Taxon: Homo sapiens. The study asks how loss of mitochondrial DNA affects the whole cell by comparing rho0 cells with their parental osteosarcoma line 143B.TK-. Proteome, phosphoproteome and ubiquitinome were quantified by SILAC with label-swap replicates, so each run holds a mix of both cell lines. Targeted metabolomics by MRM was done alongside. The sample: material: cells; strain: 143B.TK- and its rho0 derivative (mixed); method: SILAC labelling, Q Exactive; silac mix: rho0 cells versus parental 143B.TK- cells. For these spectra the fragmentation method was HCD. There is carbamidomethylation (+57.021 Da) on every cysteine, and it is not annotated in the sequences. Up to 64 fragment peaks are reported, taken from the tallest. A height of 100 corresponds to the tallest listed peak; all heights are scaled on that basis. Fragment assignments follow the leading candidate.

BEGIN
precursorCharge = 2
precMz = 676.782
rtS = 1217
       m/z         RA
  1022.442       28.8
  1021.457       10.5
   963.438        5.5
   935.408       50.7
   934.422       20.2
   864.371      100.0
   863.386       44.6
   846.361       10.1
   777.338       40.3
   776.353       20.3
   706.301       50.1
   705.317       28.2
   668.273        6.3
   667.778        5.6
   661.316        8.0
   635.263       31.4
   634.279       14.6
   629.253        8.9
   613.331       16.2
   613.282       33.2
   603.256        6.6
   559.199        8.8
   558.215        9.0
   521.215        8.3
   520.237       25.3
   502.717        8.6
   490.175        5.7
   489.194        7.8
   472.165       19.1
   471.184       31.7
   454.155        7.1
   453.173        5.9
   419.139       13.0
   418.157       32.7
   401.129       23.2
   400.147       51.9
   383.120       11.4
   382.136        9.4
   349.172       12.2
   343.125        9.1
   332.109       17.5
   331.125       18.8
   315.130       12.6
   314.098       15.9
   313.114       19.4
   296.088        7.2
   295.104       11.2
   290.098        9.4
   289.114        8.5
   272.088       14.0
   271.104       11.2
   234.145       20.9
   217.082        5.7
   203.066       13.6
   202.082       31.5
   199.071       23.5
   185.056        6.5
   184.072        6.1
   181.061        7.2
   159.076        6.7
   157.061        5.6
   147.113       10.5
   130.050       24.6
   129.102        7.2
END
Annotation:
863.386,y9
705.317,y7
520.237,y5
234.145,y2
776.353,y8
934.422,y10
634.279,y6
349.172,y3
271.104,internal SNS-18
1021.457,y11
147.113,y1
846.361,y9-17
502.717,y11-17^2
289.114,internal SNS
129.102,y1-18
603.256,y13-17^2
668.273,parent-17^2
667.778,parent-18^2
Rank 1: [Carbamyl]-SSNSASAANGNDSK
Estimated confidence: 0.90
Molecular formula: C49H81N19O26
Backbone bonds with an ion: 10 of 13
Protein: Polypyrimidine tract-binding protein 1 (PTBP1, P26599)
Location: 32-45
Order not fixed by the main ion series: S1-N3, G10-N11